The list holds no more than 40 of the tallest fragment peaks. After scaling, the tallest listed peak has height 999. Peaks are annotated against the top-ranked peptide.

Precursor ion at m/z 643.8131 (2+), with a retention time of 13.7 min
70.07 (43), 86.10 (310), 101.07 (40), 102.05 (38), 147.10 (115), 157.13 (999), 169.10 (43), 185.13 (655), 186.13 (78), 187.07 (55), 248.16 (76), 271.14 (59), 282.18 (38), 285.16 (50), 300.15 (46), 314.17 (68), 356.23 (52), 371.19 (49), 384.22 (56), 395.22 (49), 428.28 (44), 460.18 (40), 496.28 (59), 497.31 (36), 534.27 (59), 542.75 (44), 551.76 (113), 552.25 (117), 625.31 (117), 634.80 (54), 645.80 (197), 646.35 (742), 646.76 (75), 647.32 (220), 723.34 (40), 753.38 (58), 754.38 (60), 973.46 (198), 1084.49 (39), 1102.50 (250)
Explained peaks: {"86.10": "imm. L/I", "101.07": "imm. Q", "102.05": "imm. E", "157.13": "a2", "185.13": "b2", "248.16": "y2", "300.15": "internal IEG", "314.17": "b3", "371.19": "b4", "395.22": "y3", "496.28": "y4", "542.75": "y9-18^2", "551.76": "y9^2", "552.25": "y9^2+i", "625.31": "y5", "634.80": "p-18^2", "753.38": "y6", "973.46": "y8", "1084.49": "y9-18", "1102.50": "y9"}
ID: AIEGYQETFTK, probability 0.99
Molecular formula: C58H87N13O20; Theoretical neutral mass: 1285.6190 Da; Precursor error: -5.7 ppm; Intensity explained: 62%; Protein: Methylamine utilization protein MauG (MEALZ_2671, G4SY49); Protein's organism: Methylotuvimicrobium alcaliphilum

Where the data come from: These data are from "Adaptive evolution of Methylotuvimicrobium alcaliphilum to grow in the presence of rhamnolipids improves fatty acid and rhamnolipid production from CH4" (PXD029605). The sample originates from Methylotuvimicrobium alcaliphilum 20Z. Sample details: material: cells; medium: Pi medium with methane. Protein cleavage by trypsin. Instrument for these spectra: 6550 iFunnel Q-TOF LC/MS.